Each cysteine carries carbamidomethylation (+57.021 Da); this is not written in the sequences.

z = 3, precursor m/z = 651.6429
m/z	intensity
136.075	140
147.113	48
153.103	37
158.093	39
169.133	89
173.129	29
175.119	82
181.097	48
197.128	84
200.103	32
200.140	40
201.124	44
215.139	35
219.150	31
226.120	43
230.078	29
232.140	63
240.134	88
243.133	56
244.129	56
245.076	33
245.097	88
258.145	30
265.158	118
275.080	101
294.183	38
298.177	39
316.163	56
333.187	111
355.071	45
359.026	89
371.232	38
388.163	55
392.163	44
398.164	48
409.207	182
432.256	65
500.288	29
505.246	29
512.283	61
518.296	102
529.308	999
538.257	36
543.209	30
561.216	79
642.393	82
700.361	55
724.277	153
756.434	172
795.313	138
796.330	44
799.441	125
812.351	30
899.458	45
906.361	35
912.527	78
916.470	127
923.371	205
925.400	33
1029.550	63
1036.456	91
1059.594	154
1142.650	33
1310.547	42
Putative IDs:
1) KDSDDYAQLCNIPVTGR picked at isotope +1 (90%)
Mods: only the fixed ones
Formula: C81H130N24O30S
Theoretical neutral mass: 1950.9105 Da
Share of listed intensity explained: 67%
Bond coverage: 13 of 16
Taxon: Homo sapiens
Measured neutral mass: 1951.907 Da (M+1 peak)
Marked peaks:
immonium Y	136.075
y1-NH3	158.093
internal-PV-CO	169.133
internal-VT-CO	173.129
y1	175.119
internal-PV	197.128
internal-AQ	200.103
internal-VT	201.124
b2-H2O	226.120
y2	232.140
internal-VTG-H2O	240.134
b2	244.129
internal-VTG	258.145
y5^2	265.158
internal-CN	275.080
internal-PVT	298.177
y3-NH3	316.163
y3	333.187
internal-LCN	388.163
b7^2	398.164
y4	432.256
y5-NH3	512.283
y5	529.308
b5-H2O	543.209
b5	561.216
y6	642.393
b6	724.277
y7	756.434
b7	795.313
y8	916.470
b8	923.371
y9	1029.550
b9	1036.456

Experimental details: Origin (species): Homo sapiens. Recorded for this sample: clinical group: rheumatoid arthritis; material: CD4+ T cells; method: LC-MS/MS Q Exactive. Which fragmentation method? HCD.